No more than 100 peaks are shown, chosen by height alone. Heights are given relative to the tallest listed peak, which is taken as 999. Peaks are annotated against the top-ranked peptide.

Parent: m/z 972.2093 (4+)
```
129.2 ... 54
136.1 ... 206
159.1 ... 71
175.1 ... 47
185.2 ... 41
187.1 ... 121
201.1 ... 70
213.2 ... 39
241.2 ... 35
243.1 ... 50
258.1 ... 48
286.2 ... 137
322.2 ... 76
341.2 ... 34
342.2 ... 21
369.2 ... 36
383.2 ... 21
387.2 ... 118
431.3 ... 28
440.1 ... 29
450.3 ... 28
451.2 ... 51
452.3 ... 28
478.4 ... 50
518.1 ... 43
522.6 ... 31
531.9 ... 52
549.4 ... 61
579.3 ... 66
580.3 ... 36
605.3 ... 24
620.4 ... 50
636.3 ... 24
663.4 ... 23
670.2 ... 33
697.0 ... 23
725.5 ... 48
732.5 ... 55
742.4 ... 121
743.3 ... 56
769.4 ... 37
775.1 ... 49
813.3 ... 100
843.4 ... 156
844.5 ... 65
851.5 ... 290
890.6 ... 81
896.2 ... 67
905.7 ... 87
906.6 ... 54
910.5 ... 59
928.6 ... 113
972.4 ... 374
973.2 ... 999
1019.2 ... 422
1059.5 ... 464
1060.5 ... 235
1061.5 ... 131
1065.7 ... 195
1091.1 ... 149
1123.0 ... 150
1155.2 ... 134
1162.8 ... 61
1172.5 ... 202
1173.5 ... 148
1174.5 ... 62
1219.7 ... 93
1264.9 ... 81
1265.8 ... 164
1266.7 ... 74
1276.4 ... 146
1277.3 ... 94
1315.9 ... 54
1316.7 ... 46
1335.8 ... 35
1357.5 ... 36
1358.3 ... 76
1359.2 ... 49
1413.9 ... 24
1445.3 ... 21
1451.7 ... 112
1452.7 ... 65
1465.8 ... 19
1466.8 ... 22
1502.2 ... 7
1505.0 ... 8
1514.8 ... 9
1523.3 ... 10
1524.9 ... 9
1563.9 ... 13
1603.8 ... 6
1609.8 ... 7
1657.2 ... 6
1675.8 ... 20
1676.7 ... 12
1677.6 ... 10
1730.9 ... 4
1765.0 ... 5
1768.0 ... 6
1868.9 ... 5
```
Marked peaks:
1059.5: y8+
851.5: b23+++
1060.5: y8+ isotope
136.1: imm Y
1172.5: y9+
843.4: y6+
1173.5: y9+ isotope
1276.4: b23++
742.4: y5+
813.3: b22+++
905.7: b24+++
322.2: y2+
579.3: y4+
844.5: y6+ isotope
549.4: b5+
743.3: y5+ isotope
531.9: b10++
451.2: y3+
620.4: b6+
478.4: b4+
775.1: b21+++
175.1: y1+
185.2: a2+
213.2: b2+
1335.8: y10+
341.2: b3+
450.3: a4+
605.3: b11++
1868.9: y15+
Interpretation: VLQHAASNKLFEGENEHLSSMNNYLSETYQEFR 0.99
PTMs: none | Chemical formula: C169H253N47O57S | Monoisotopic mass: 3884.8064 Da | Explained intensity: 35% | Cleavages seen: 19 of 32 | Protein match: Ras GTPase-activating-like protein IQGAP2 (IQGAP2, Q13576) | Precursor neutral mass: 3884.808 Da | Residues the ladder does not order: V1-L2, S7-L10, E12-L18, S19-M21, S26-E27

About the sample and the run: Sample organism: Homo sapiens. The sample: strain: HEK; material: cell lysate; extract: GFP-Trap immunoprecipitation, on-bead trypsin/LysC digest; time: 2 days after transfection. Cleaved with trypsin. Peptides were fragmented with HCD and the spectra were recorded on Orbitrap Fusion. The fragment scans are low resolution (about ±0.5 m/z).